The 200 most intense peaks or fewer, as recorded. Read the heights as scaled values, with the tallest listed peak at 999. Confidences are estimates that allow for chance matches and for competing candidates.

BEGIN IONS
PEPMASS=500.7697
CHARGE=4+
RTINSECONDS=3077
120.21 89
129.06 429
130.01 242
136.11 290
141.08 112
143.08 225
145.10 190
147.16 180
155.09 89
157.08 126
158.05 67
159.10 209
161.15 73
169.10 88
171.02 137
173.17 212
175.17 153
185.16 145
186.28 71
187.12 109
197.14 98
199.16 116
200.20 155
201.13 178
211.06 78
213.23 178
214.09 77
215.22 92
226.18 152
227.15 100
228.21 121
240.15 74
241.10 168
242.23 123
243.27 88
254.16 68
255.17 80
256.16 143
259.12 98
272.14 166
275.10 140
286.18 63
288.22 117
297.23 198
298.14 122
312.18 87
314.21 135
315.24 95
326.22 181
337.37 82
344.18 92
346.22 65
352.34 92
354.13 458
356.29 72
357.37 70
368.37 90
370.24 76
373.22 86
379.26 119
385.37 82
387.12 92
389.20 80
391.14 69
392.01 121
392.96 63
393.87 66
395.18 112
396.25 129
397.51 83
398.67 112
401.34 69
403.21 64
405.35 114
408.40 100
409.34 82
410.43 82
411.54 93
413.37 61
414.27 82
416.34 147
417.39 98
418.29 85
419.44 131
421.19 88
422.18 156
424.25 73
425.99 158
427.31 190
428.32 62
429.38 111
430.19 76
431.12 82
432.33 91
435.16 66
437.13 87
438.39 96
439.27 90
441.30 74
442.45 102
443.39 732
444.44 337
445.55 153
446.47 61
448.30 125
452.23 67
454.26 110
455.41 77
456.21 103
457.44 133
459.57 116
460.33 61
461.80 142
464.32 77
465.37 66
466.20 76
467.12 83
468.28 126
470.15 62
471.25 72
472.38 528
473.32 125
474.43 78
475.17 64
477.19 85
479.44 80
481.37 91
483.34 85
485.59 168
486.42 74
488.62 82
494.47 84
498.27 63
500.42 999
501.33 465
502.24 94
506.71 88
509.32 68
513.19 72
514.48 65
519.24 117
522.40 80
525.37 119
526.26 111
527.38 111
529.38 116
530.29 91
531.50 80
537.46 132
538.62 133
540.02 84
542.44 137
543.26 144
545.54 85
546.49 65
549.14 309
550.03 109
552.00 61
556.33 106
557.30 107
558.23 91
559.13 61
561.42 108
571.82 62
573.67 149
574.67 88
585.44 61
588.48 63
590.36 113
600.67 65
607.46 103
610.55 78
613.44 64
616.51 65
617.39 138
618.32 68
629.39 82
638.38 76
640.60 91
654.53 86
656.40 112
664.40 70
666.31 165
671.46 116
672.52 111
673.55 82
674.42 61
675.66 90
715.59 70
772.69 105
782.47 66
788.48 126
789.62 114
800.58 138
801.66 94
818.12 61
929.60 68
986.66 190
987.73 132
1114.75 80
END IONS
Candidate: ATSTAELLVQGEEEVPAKK (99%)
Formula: C86H146N22O32; Mass error: +1.2 ppm; Matched intensity: 11%; Measured neutral mass: 1999.050 Da
Marked peaks: 443.39: y4, 129.06: y1-H2O, 173.17: b2, 986.66: y9, 147.16: y1, 800.58: y7, 542.44: y5, 987.73: y9 isotope, 671.46: y6, 561.42: b6, 432.33: b5, 929.60: y8, 346.22: y3

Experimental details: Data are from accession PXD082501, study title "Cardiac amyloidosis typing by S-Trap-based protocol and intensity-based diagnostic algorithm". The sample originates from Homo sapiens. Sample conditions: material: endomyocardial biopsy, amyloid-rich microdissected area; clinical group: cardiac amyloidosis; extract: S-Trap tryptic digest. The peptides result from digestion with trypsin. For these measurements the instrument was Orbitrap Fusion and fragmentation was done by HCD. Fragments were measured at unit resolution, so match them within 0.5 m/z.